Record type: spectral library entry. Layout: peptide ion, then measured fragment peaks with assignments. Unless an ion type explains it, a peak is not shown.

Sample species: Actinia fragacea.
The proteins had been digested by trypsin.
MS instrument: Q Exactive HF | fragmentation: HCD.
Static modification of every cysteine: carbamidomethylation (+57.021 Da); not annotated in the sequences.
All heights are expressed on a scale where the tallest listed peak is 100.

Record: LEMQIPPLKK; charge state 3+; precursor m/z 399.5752
806.5138[5](y7-NH3)  695.4808[10](y6)  582.3976[100](y5)
502.2334[21](b4)  485.3449[51](y4)  474.2381[4](a4)
436.2916[19](int PPLK)  389.1497[9](int EMQ)  374.1747[11](b3)
373.1913[5](int MQI)  371.1389[16](int EMQ-H2O)  339.2388[8](int PLK)
308.1975[10](int IPP)  291.7025[18](y5²⁺)  275.2083[18](y2)
243.1344[51](b2)  215.1394[32](a2)  147.1131[24](y1)
130.0866[10](y1-NH3)  129.1026[46](y1-H2O)  104.0534[27](imm M)
102.0556[10](imm E)  101.0715[16](imm Q)
Probability correct: 0.99

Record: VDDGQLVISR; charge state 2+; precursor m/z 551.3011
1002.5213[97](y9)  984.5135[11](y9-H2O)  887.4955[100](y8)
870.4704[9](y8-NH3)  772.4675[63](y7)  755.4423[10](y7-NH3)
715.4433[20](y6)  587.3879[96](y5)  474.3042[82](y4)
416.1416[11](int DDGQ)  414.2018[10](int DGQL)  375.2355[47](y3)
330.1305[15](b3)  301.1146[18](int DGQ)  262.1516[35](y2)
215.1031[45](b2)  187.1082[56](a2)  175.1193[52](y1)
101.0715[20](imm Q)
Probability correct: 0.99

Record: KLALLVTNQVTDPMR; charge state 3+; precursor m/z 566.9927
981.6090[7](b9)  964.5787[3](b9-NH3)  960.4551[2](y8)
853.5549[3](b8)  846.4123[5](y7)  829.3865[3](y7-NH3)
739.5087[6](b7)  721.4975[4](b7-H2O)  718.3546[18](y6)
638.4604[18](b6)  619.2867[45](y5)  610.4641[3](a6)
539.3918[20](b5)  518.2394[8](y4)  511.3979[5](a5)
491.3082[3](b9²⁺)  443.2265[3](int VTNQ)  427.2809[4](b8²⁺)
426.3083[7](b4)  414.7054[2](y7-H2O²⁺)  403.2124[100](y3)
398.3123[2](a4)  397.2807[4](int ALLV)  386.1848[8](y3-NH3)
385.2014[2](y3-H2O)  361.2516[3](b7-H2O²⁺)  344.1569[5](int TNQ)
313.2239[2](b3)  298.2129[12](int LAL)  243.1091[6](int NQ)
228.1348[3](int QV)  227.1758[4](int LL)  217.0824[3](int TD)
216.0982[7](int TN)  213.1601[4](int LV)  202.1098[3](y3²⁺)
201.1236[7](int VT)  200.1395[4](int QV-CO)  199.1810[4](int LL-CO)
185.1652[7](int LV-CO)  185.1288[12](int LA)  183.1130[4](int VT-H2O)
175.1193[15](y1)  173.1289[5](int VT-CO)  157.1338[7](int LA-CO)
104.0533[2](imm M)  101.0715[10](imm Q)
Probability correct: 0.98

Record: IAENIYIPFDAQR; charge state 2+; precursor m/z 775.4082
1236.6285[11](y10)  1122.5884[12](y9)  1009.5080[75](y8)
846.4469[25](y7)  733.3627[100](y6)  716.3330[7](y6-NH3)
704.3586[7](b6)  541.3016[6](b5)  524.2730[8](b5-NH3)
428.2145[31](b4)  400.2191[10](a4)  391.1974[7](int NIY)
374.2148[18](y3)  357.1772[9](int ENI)  315.1296[18](int AEN)
314.1715[12](b3)  185.1288[22](b2)  175.1195[18](y1)
157.1341[11](a2)  136.0759[34](imm Y)  120.0812[96](imm F)
102.0556[11](imm E)
Probability correct: 0.99

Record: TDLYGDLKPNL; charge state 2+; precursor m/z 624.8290
1032.5691[5](y9)  919.4871[28](y8)  756.4245[38](y7)
699.4011[5](y6)  584.3768[19](y5)  471.2928[19](y4)
449.2032[24](int DLYG)  414.2347[5](int GDLK)  343.1978[56](y3)
336.1190[33](int YGD)  330.1662[47](b3)  326.1709[14](y3-NH3)
312.1557[7](b3-H2O)  302.1706[10](a3)  286.1396[7](int GDL)
246.1452[6](y2)  229.1186[18](y2-NH3)  217.0823[100](b2)
189.0873[25](a2)  136.0760[48](imm Y)
Probability correct: 0.99

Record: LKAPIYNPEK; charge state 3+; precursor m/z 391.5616
650.3171[15](y5)  523.3600[10](b5)  506.3336[6](b5-NH3)
495.3656[3](a5)  487.2511[23](y4)  470.2238[6](y4-NH3)
410.2766[12](b4)  382.2812[5](a4)  373.2086[56](y3)
355.1969[4](y3-H2O)  341.1474[5](int NPE)  313.2243[7](b3)
295.2137[3](b3-H2O)  282.1817[3](int API)  276.1561[7](y2)
258.1452[11](y2-H2O)  242.1866[7](b2)  187.1080[9](y3²⁺)
147.1131[36](y1)  136.0760[100](imm Y)  130.0866[16](y1-NH3)
129.1027[49](y1-H2O)
Probability correct: 0.99